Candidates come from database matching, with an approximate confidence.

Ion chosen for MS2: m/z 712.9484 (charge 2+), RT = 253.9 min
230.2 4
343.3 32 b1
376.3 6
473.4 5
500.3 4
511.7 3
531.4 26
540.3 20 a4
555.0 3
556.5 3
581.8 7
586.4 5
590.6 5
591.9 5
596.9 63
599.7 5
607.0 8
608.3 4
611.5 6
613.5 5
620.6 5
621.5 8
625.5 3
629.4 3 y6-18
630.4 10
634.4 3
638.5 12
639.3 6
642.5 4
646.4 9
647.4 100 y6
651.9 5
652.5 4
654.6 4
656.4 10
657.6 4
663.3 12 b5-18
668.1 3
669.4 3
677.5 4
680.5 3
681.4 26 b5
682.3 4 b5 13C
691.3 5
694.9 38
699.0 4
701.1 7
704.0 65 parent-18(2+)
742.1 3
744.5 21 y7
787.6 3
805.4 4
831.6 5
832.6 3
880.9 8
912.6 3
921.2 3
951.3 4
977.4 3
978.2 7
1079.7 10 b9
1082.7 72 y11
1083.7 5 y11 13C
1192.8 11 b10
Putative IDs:
1. (tmt)-LPAGLPTSLLTL [99%]
Chemical formula: C64[13C]4H118N13[15N]O18
Calculated monoisotopic mass: 1423.8853 Da
Error: -2.1 ppm
Explained intensity: 51%
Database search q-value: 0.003
Protein: Lumican (Lum, P51886)
Location: 199-210
Species: Rattus norvegicus
Cleavage: one end was not made by the enzyme

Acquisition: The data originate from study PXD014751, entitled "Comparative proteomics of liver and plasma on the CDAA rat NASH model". The sample under study is from Rattus norvegicus. Recorded for this sample: strain: Han Wistar (RjHan:WI); time: 12 weeks on diet; diet: CDAA and CSAA animals mixed in one TMT plex. The enzyme used for digestion was trypsin. Instrument: Orbitrap Fusion Lumos; fragmentation: CID. Expect fragment mass errors of up to 0.5 m/z.